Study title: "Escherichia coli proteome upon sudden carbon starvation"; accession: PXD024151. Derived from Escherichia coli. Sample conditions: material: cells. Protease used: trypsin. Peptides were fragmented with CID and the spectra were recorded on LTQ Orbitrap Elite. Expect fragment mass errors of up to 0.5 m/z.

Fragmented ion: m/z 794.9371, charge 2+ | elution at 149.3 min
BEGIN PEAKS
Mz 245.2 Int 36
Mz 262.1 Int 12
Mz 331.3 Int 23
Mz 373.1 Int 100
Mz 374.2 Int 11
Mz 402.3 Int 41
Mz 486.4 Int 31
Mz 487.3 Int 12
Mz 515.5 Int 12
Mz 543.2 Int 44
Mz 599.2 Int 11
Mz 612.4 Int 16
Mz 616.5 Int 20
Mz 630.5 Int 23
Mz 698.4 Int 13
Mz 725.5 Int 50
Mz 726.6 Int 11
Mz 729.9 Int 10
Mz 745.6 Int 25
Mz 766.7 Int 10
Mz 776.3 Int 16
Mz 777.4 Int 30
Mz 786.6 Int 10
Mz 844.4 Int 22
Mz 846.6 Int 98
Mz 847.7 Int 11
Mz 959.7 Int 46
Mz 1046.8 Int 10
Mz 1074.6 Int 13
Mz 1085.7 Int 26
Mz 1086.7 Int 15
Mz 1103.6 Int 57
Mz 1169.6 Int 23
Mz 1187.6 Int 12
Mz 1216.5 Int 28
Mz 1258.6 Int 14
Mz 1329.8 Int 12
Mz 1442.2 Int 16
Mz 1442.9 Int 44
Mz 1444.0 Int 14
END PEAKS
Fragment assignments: y3 +AIK (331.3), y4 +A (402.3), y5 +L (515.5), y6 +T (616.5), y7 +E (745.6), y8 +T (846.6), y9 +L (959.7), y10 +S (1046.8), y11 +G (1103.6), y12 +I (1216.5), b2 +FN (262.1), b3 +Q[-17.0265] (373.1), b4 +I (486.4), b5 +G (543.2), b6 +S (630.5), b8 +LT (844.4), b10 +ET (1074.6), b11 +L (1187.6), b12 +A (1258.6), b13 +A (1329.8), b14 +I (1442.9), y11-H2O (1085.7), b2-NH3 (245.2), b6-H2O (612.4), b7-H2O (725.5), b11-H2O (1169.6), b3+i (374.2), b4+i (487.3), b7-H2O+i (726.6), y8+i (847.7), y11-H2O+i (1086.7), b14+i (1444.0)
ID: FNQ[-17.0265]IGSLTETLAAIK (prob. 0.40); or FN[-17.0265]QIGSLTETLAAIK (prob. 0.35)
The peaks do not settle the modification site.
Neutral mass: 1587.860 Da